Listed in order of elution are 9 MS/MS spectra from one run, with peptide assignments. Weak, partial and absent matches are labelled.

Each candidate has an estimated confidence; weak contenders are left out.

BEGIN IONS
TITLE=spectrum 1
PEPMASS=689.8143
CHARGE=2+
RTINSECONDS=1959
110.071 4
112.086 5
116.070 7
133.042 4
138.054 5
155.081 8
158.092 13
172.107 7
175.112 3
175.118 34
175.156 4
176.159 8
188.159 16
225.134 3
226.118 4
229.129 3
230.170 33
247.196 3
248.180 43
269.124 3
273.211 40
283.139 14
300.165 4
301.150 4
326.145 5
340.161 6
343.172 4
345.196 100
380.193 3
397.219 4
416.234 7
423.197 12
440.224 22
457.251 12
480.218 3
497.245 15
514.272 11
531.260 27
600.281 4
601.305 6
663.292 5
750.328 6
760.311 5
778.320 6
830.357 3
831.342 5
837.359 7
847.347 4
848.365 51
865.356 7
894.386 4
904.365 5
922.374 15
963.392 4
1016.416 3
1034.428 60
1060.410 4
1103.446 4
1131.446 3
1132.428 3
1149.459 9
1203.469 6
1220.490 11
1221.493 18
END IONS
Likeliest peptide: [TMT6plex]-N[Deamidated]ADC[Carbamidomethyl]SSGPGQR [99%]
Formula: C50[13C]4H88N17[15N]O22S; Monoisotopic mass: 1377.6146 Da; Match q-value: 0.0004
Interpreted peaks: 112.086 imm. R-NH3 | 133.042 imm. C(cam) | 155.081 internal-GP | 158.092 y1-NH3 | 175.118 y1 | 230.170 tag ion | 283.139 internal-PGQ | 340.161 internal-GPGQ | 343.172 y3-NH3 | 345.196 b1 | 416.234 b2 | 440.224 y4-NH3 | 457.251 y4 | 497.245 y5-NH3 | 514.272 y5 | 531.260 b3 | 601.305 y6 | 750.328 a5 | 760.311 b5-H2O | 778.320 b5 | 830.357 y8-H2O | 831.342 y8-NH3 | 837.359 a6 | 847.347 b6-H2O | 848.365 y8 | 865.356 b6 | 894.386 a7 | 904.365 b7-H2O | 922.374 b7 | 963.392 y9 | 1016.416 y10-H2O | 1034.428 y10

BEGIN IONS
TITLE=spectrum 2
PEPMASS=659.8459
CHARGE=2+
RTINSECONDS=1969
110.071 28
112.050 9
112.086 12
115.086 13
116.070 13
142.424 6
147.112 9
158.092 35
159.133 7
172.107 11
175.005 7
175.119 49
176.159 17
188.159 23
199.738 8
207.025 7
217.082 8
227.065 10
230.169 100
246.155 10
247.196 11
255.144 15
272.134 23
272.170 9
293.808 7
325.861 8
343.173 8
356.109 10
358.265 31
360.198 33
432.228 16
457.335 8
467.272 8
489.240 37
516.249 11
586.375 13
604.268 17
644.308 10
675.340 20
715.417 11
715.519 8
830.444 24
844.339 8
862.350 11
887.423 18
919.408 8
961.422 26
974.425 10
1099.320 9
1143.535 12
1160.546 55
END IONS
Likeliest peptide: [TMT6plex]-KVEEDEAGGR [80%] / K[TMT6plex]VEEDEAGGR [15%]
Positional isomers that this scan does not fully resolve.
Interpreted peaks (first sequence): 112.086 imm. R-NH3 | 158.092 y1-NH3 | 175.119 y1 | 230.169 tag ion | 272.134 y3-NH3 | 343.173 y4-NH3 | 358.265 b1 | 360.198 y4 | 457.335 b2 | 489.240 y5 | 586.375 b3 | 604.268 y6 | 715.417 b4 | 830.444 b5 | 844.339 y8-H2O | 862.350 y8 | 961.422 y9

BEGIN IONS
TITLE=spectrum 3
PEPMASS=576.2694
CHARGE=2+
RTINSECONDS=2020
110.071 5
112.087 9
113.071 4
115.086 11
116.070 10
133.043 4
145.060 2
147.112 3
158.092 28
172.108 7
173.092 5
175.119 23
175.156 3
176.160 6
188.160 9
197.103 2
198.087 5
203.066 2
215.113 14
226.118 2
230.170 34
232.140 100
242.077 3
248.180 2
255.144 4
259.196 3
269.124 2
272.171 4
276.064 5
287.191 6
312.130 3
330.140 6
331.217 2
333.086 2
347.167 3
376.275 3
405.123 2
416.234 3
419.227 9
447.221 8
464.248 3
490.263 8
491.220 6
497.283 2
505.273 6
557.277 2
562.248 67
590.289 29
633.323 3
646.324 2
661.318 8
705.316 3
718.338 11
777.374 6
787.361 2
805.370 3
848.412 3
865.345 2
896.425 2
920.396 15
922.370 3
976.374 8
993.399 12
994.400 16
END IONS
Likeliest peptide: [TMT6plex]-GC[Carbamidomethyl]DVGSDGR [99%]
Formula: C41[13C]4H75N14[15N]O18S; Monoisotopic mass: 1150.5240 Da; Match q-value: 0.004
Interpreted peaks: 112.087 imm. R-NH3 | 133.043 imm. C(cam) | 145.060 internal-GS | 158.092 y1-NH3 | 175.119 y1 | 203.066 internal-SD | 215.113 y2-NH3 | 230.170 tag ion | 232.140 y2 | 259.196 a1 | 276.064 internal-C[Carbamidomethyl]D | 287.191 b1 | 330.140 y3-NH3 | 347.167 y3 | 419.227 a2 | 447.221 b2 | 491.220 y5 | 562.248 b3 | 590.289 y6 | 633.323 a4 | 661.318 b4 | 705.316 y7 | 718.338 b5 | 777.374 a6 | 787.361 b6-H2O | 805.370 b6 | 865.345 y8 | 920.396 b7

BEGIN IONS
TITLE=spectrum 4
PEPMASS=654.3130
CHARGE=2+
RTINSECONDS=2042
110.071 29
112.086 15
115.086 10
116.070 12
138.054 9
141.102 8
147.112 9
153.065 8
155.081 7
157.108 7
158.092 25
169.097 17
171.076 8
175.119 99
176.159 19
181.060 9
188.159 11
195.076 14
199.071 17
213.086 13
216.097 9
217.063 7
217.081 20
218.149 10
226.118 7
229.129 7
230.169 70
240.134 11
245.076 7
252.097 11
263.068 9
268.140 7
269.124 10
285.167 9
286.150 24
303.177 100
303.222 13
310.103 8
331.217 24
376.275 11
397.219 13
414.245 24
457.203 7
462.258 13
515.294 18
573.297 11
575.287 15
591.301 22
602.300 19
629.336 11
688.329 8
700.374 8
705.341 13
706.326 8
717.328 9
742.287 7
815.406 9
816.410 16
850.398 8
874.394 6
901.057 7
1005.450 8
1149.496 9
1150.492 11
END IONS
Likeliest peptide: [TMT6plex]-TMENQGN[Deamidated]QR [85%] / [TMT6plex]-TMEN[Deamidated]QGNQR [15%]
Positional isomers that this scan does not fully resolve.
Formula: C48[13C]4H87N16[15N]O20S; Monoisotopic mass: 1306.6139 Da
Interpreted peaks (first sequence): 112.086 imm. R-NH3 | 157.108 y1-H2O | 158.092 y1-NH3 | 175.119 y1 | 230.169 tag ion | 285.167 y2-H2O | 286.150 y2-NH3 | 303.177 y2 | 303.222 a1 | 331.217 b1 | 462.258 b2 | 591.301 b3 | 705.341 b4 | 717.328 y6 | 1005.450 b7

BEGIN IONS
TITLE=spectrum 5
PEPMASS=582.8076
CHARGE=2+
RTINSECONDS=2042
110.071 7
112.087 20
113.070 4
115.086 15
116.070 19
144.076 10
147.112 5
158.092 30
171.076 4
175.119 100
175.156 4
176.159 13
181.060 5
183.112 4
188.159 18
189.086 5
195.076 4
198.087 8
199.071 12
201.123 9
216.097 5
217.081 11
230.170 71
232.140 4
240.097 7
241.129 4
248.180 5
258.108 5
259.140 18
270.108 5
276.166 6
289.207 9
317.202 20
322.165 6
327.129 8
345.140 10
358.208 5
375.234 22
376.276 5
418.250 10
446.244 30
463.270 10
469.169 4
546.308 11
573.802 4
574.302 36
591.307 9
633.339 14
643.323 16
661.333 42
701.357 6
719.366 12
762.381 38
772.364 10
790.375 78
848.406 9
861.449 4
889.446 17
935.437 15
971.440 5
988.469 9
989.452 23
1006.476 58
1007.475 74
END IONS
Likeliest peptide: [TMT6plex]-SQ[Deamidated]QSEVTR [99%]
Formula: C44[13C]4H82N13[15N]O19; Monoisotopic mass: 1163.5985 Da; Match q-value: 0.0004
Interpreted peaks: 112.087 imm. R-NH3 | 158.092 y1-NH3 | 175.119 y1 | 183.112 internal-VT-H2O | 189.086 internal-SE-CO | 198.087 internal-QS-H2O | 199.071 internal-SE-H2O | 201.123 internal-VT | 216.097 internal-QS | 217.081 internal-SE | 230.170 tag ion | 258.108 internal-Q[Deamidated]Q | 259.140 y2-NH3 | 276.166 y2 | 289.207 a1 | 317.202 b1 | 327.129 internal-Q[Deamidated]QS-H2O | 345.140 internal-Q[Deamidated]QS | 358.208 y3-NH3 | 375.234 y3 | 418.250 a2 | 446.244 b2 | 546.308 a3 | 573.802 parent-H2O++ | 574.302 b3 | 591.307 y5 | 633.339 a4 | 643.323 b4-H2O | 661.333 b4 | 701.357 y6-H2O | 719.366 y6 | 762.381 a5 | 772.364 b5-H2O | 790.375 b5 | 848.406 y7 | 861.449 a6 | 889.446 b6

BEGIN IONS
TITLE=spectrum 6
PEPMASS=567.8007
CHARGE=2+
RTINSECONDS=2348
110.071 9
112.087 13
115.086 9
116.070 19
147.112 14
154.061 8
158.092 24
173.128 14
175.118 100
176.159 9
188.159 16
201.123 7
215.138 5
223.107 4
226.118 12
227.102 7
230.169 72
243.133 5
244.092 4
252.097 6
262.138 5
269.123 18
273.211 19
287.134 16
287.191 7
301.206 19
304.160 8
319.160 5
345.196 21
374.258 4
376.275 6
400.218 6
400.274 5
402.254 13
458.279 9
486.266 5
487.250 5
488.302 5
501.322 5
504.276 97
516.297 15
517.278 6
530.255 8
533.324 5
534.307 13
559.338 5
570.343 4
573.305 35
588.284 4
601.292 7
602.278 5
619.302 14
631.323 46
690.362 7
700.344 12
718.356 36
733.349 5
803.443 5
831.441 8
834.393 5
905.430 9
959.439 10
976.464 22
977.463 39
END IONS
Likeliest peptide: [TMT6plex]-ATNN[Deamidated]SLER [99%]
Formula: C43[13C]4H80N13[15N]O18; Monoisotopic mass: 1133.5880 Da; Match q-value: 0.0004
Interpreted peaks: 112.087 imm. R-NH3 | 158.092 y1-NH3 | 173.128 internal-SL-CO | 175.118 y1 | 201.123 internal-SL | 215.138 internal-LE-CO | 230.169 tag ion | 243.133 internal-LE | 273.211 a1 | 287.134 y2-NH3 | 301.206 b1 | 304.160 y2 | 374.258 a2 | 400.218 y3-NH3 | 402.254 b2 | 486.266 y4-H2O | 487.250 y4-NH3 | 488.302 a3 | 504.276 y4 | 516.297 b3 | 601.292 y5-H2O | 602.278 y5-NH3 | 619.302 y5 | 631.323 b4 | 690.362 a5 | 700.344 b5-H2O | 718.356 b5 | 733.349 y6 | 803.443 a6 | 831.441 b6 | 834.393 y7

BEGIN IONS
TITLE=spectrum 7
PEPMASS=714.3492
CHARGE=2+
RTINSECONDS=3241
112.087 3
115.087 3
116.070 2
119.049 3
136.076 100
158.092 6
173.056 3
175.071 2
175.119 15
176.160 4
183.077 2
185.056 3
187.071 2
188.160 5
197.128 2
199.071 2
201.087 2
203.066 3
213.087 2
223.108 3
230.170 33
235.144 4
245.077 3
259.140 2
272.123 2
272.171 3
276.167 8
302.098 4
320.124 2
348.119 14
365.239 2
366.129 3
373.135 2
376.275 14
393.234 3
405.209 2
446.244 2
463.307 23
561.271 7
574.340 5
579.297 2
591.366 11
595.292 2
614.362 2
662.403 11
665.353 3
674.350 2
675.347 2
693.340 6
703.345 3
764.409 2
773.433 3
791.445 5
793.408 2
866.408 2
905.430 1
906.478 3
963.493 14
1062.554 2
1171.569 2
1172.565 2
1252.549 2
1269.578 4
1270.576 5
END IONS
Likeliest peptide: [TMT6plex]-YEGNVTEETR with an M+1 precursor [50%]
Interpreted peaks: 112.087 imm. R-NH3 | 136.076 imm. Y | 158.092 y1-NH3 | 175.119 y1 | 230.170 tag ion | 259.140 y2-NH3 | 276.167 y2 | 365.239 a1 | 393.234 b1 | 405.209 y3 | 579.297 b3 | 693.340 b4 | 905.430 y8

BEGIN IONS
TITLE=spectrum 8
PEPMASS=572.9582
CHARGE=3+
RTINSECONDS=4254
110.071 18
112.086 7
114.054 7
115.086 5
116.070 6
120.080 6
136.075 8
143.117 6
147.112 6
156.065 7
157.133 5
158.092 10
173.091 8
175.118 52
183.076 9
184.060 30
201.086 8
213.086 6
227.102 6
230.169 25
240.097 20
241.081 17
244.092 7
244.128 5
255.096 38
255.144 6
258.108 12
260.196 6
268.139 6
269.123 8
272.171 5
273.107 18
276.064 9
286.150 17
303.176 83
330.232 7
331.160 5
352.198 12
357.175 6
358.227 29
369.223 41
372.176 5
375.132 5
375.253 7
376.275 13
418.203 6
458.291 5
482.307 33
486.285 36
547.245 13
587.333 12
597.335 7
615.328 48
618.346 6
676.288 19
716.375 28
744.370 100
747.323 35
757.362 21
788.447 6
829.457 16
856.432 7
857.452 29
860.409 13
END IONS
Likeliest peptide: [TMT6plex]-QQEELLAEEN[Deamidated]QR [99%]
Formula: C68[13C]4H118N19[15N]O28; Monoisotopic mass: 1715.8529 Da; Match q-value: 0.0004
Interpreted peaks: 112.086 imm. R-NH3 | 158.092 y1-NH3 | 173.091 internal-AE-CO | 175.118 y1 | 183.076 internal-AE-H2O | 201.086 internal-AE | 230.169 tag ion | 240.097 internal-QE-H2O | 244.092 internal-N[Deamidated]Q | 258.108 internal-QE | 286.150 y2-NH3 | 303.176 y2 | 330.232 a1 | 358.227 b1 | 372.176 internal-EEL | 418.203 y3 | 458.291 a2 | 486.285 b2 | 547.245 y4 | 587.333 a3 | 615.328 b3 | 676.288 y5 | 716.375 a4 | 744.370 b4 | 747.323 y6 | 829.457 a5 | 857.452 b5 | 860.409 y7

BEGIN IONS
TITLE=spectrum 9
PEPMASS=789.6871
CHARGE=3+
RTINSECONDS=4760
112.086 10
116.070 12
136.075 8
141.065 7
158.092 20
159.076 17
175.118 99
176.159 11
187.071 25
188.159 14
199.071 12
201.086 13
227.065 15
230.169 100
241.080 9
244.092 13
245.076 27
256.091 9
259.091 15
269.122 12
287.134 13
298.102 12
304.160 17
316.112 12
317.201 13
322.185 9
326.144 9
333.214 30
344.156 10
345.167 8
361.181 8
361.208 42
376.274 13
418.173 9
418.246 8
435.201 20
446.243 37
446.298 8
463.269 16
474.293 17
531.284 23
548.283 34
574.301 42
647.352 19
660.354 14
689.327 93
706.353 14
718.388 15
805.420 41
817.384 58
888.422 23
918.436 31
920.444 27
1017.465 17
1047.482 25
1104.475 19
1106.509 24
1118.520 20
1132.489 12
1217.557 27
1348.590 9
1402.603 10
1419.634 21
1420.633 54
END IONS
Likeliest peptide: [TMT6plex]-SEQDQAEN[Deamidated]EGEDSAVLMER [99%]
Formula: C91[13C]4H152N25[15N]O42S; Monoisotopic mass: 2366.0383 Da; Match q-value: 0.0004
Interpreted peaks: 112.086 imm. R-NH3 | 141.065 internal-SA-H2O | 158.092 y1-NH3 | 159.076 internal-SA | 175.118 y1 | 187.071 internal-EG | 201.086 internal-AE | 227.065 internal-EN[Deamidated]-H2O | 230.169 tag ion | 244.092 internal-QD | 245.076 internal-EN[Deamidated] | 287.134 y2-NH3 | 298.102 internal-AEN[Deamidated]-H2O | 304.160 y2 | 316.112 internal-AEN[Deamidated] | 317.201 b1 | 418.173 y3-NH3 | 418.246 a2 | 435.201 y3 | 446.243 b2 | 548.283 y4 | 574.301 b3 | 647.352 y5 | 689.327 b4 | 718.388 y6 | 805.420 y7 | 817.384 b5 | 888.422 b6 | 920.444 y8 | 1017.465 b7 | 1106.509 y10 | 1132.489 b8

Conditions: Taxon: Homo sapiens. Sample conditions: strain: KKU-100; material: biliary tract cancer cells; extract: whole proteome. Proteins were proteolysed with trypsin. Source instrument: Q Exactive.